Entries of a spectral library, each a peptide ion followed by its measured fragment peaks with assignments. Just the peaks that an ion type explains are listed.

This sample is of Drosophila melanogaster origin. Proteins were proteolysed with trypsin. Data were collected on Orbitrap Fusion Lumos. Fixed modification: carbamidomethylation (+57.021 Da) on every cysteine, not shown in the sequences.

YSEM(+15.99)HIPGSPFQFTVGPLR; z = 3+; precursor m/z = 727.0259
175.119	4	y1
217.133	9	internal PF-28
242.112	4	internal PGS
245.128	4	internal PF
373.187	13	internal PFQ
385.258	9	y3
442.278	50	y4
541.349	36	y5
549.232	2	b10-18(2+)
572.816	6	y10-17(2+)
616.318	2	y11-17(2+)
631.784	2	b11(2+)
636.245	2	a5
642.394	65	y6
664.243	14	b5
686.799	3	b12-18(2+)
695.813	2	b12(2+)
713.328	15	b6-64
749.333	10	a6
777.324	79	b6
789.461	100	y7
899.510	7	y8-18
900.504	13	y8-17
917.521	53	y8
1000.414	15	b9-18
1018.429	40	b9
1064.592	14	y9
1115.481	10	b10
1161.638	31	y10
1262.547	4	b11
1402.734	3	y13
Reliability: 0.99